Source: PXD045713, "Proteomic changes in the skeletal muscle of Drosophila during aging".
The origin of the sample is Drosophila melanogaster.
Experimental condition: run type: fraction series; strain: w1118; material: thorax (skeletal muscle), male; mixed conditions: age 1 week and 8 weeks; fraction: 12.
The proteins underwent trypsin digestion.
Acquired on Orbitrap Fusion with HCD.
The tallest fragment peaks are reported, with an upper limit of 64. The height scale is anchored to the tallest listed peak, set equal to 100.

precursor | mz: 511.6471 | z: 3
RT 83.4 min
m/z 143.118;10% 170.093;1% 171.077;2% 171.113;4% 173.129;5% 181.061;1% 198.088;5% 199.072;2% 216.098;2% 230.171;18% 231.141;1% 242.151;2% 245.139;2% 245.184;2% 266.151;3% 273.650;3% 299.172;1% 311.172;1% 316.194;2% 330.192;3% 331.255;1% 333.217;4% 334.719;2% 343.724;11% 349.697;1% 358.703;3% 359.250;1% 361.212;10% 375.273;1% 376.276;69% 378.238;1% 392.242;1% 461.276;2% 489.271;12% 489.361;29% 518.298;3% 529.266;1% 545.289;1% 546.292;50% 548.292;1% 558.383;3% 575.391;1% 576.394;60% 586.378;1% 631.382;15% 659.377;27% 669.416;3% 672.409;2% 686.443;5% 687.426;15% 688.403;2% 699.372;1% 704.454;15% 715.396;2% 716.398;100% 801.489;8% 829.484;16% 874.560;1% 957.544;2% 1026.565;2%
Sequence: (tmt)-MQGLGLQSLK(tmt)
P(correct): 0.99
Other possibilities: none in contention
Modifications: a TMT 6/10/11-plex tag on the N-terminus and a TMT 6/10/11-plex tag on K10 | Matched intensity: 91% | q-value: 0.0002 | Protein match: GEO09626p1 (ND-MLRQ, Q8SYJ2) | Residues: 1-10 | Protein's organism: Drosophila melanogaster | Residues whose order the peaks leave open: none
Ion assignments: {"376.276": "y1", "489.361": "y2", "245.184": "y2^2", "576.394": "y3", "704.454": "y4", "874.560": "y6", "361.212": "b1", "489.271": "b2", "546.292": "b3", "659.377": "b4", "716.398": "b5", "829.484": "b6", "957.544": "b7", "359.250": "y1-NH3", "558.383": "y3-H2O", "686.443": "y4-H2O", "687.426": "y4-NH3", "343.724": "y4-H2O^2", "529.266": "b3-NH3", "699.372": "b5-NH3", "1026.565": "b8-H2O", "333.217": "a1", "461.276": "a2", "518.298": "a3", "631.382": "a4", "688.403": "a5", "801.489": "a6", "143.118": "int(GL-CO)", "171.113": "int(GL)", "198.088": "int(QS-H2O)", "216.098": "int(QS)", "242.151": "int(LQ)", "299.172": "int(QGL)", "230.171": "tag ion"}